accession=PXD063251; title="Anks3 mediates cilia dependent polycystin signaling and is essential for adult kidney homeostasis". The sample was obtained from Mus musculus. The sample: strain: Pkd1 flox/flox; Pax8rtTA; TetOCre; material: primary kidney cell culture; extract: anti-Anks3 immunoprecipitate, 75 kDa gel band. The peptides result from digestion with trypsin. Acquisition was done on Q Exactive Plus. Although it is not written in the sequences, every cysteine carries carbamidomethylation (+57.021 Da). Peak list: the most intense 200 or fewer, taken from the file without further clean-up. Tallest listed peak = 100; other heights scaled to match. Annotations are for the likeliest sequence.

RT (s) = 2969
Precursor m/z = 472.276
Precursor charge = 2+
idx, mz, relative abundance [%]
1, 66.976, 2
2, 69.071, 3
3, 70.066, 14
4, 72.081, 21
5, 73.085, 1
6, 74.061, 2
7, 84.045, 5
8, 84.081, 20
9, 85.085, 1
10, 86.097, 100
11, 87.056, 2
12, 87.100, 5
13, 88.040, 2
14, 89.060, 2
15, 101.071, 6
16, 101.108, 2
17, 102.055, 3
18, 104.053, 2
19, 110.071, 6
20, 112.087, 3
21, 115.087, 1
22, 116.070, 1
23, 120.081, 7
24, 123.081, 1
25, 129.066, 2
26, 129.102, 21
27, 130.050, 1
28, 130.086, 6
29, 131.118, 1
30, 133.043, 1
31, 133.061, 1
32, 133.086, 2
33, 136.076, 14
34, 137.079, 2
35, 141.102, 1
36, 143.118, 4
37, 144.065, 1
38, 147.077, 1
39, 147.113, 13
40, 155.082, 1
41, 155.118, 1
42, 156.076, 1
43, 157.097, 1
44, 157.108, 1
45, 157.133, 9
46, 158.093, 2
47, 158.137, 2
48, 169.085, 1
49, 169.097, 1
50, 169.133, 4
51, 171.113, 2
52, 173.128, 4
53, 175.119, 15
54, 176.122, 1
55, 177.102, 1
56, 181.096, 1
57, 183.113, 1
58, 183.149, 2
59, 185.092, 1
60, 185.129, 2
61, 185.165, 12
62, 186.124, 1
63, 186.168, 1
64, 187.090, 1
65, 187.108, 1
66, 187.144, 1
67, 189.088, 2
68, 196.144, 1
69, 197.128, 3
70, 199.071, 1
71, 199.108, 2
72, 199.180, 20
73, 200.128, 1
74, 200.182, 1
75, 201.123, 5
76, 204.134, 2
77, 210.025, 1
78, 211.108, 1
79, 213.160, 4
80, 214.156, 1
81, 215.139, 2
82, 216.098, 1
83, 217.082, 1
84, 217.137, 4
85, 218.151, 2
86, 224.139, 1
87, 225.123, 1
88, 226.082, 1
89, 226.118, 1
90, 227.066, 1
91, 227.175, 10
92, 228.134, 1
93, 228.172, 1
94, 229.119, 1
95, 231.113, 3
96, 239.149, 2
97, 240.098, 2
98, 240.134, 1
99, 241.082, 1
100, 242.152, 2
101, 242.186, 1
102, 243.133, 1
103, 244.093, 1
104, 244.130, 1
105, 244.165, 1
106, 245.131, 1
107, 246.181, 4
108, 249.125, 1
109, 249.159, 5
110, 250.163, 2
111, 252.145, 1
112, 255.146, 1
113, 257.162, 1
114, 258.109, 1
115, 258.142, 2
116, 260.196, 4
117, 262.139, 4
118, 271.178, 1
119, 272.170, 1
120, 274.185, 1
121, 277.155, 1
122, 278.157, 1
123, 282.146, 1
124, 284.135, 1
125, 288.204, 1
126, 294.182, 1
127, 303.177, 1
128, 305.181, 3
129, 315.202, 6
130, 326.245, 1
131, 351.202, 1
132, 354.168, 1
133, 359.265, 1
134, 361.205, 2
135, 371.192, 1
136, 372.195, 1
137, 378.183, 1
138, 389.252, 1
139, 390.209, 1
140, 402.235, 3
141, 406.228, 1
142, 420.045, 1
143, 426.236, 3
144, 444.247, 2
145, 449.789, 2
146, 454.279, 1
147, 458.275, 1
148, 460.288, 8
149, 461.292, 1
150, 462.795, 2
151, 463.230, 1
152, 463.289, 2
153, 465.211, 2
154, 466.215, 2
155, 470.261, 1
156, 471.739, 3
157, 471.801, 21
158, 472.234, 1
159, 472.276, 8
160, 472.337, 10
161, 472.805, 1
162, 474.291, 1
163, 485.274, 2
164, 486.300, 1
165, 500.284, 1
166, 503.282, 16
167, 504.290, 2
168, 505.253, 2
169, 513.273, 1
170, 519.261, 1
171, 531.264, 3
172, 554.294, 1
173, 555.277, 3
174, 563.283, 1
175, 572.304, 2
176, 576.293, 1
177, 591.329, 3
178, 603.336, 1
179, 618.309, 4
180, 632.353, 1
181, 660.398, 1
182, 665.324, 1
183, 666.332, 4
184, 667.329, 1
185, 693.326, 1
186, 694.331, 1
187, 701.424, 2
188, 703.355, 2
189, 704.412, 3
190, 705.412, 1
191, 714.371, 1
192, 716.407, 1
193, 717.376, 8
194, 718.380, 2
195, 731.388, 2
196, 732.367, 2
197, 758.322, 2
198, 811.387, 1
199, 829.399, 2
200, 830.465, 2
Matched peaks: 147.113 = y1 +K; 204.134 = y2 +G; 305.181 = y3 +T; 406.228 = y4 +T; 503.282 = y5 +P; 252.145 = y5 2+; 618.309 = y6 +D; 717.376 = y7 +V; 830.465 = y8 +I; 227.175 = b2 +II; 326.245 = b3 +V; 129.102 = y1-H2O; 130.086 = y1-NH3; 186.124 = y2-H2O; 187.108 = y2-NH3; 485.274 = y5-H2O; 199.180 = a2; 472.276 = prec 2+; 171.113 = int PT-CO; 181.096 = int PT-H2O; 185.165 = int IV-CO; 199.108 = int PT; 213.160 = int IV; 70.066 = immonium P; 72.081 = immonium V; 74.061 = immonium T; 84.081 = immonium K-NH3; 86.097 = immonium L/I; 88.040 = immonium D; 101.108 = immonium K; 73.085 = immonium V isotope; 85.085 = immonium K-NH3 isotope; 87.100 = immonium L/I isotope; 186.168 = int IV-CO isotope; 200.182 = a2 isotope; 718.380 = y7 isotope
Leading candidate: IIVDPTTGK, confident
PTMs: none; Explained intensity: 47%; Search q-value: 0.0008; Organism: Mus musculus; Measured neutral mass: 942.537 Da; Order taken from the database: none